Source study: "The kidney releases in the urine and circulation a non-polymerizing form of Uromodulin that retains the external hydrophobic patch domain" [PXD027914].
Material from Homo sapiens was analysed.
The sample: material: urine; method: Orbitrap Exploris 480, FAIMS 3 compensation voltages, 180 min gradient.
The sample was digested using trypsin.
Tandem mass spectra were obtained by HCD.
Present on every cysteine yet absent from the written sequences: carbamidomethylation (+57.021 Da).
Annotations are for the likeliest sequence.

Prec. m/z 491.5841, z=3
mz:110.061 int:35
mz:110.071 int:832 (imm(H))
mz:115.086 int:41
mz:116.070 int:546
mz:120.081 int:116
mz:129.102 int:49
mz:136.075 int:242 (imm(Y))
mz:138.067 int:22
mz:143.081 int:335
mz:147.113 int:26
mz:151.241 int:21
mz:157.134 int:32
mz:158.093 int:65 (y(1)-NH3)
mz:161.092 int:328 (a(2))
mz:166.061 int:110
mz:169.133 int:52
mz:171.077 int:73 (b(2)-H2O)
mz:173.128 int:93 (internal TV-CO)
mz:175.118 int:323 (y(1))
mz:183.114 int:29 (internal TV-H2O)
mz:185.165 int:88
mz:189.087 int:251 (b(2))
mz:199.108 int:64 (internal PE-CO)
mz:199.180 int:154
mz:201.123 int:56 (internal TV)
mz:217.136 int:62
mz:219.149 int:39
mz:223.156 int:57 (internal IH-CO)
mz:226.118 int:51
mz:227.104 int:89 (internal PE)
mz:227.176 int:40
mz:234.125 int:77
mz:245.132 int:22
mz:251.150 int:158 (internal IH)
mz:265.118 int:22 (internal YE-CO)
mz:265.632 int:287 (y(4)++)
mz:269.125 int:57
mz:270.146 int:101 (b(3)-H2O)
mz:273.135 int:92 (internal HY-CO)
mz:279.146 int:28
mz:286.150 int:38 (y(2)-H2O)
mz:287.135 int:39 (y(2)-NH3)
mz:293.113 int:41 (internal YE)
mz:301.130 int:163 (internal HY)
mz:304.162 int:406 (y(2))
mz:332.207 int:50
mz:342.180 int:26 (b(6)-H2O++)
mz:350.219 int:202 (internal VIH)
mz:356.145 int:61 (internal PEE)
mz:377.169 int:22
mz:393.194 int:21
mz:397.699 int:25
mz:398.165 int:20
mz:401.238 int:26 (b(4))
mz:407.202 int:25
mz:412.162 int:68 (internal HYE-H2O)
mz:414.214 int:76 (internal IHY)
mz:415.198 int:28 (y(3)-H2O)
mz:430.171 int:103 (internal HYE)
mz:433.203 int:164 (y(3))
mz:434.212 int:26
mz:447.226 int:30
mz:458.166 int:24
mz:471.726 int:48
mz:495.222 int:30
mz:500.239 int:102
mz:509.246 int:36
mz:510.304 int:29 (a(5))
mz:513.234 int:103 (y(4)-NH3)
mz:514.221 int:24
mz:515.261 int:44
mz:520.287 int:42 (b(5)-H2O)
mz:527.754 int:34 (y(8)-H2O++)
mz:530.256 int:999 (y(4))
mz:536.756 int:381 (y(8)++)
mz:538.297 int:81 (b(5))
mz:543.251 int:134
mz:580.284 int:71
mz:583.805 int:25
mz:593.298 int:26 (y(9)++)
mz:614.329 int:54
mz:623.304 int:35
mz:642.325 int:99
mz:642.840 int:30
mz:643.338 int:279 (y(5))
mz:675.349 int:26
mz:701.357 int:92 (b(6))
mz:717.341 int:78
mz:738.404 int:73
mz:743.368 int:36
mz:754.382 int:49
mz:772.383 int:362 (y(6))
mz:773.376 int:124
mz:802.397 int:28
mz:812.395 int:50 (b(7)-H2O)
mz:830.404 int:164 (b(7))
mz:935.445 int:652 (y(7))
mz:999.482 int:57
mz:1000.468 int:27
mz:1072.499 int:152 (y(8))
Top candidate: STVIHYEIPEER [99%]
Molecular formula: C65H101N17O22; Mass error: -0.2 ppm; Cleavages seen: 10 of 11; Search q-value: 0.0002; Protein's organism: Homo sapiens; Residues the ladder does not order: S1-T2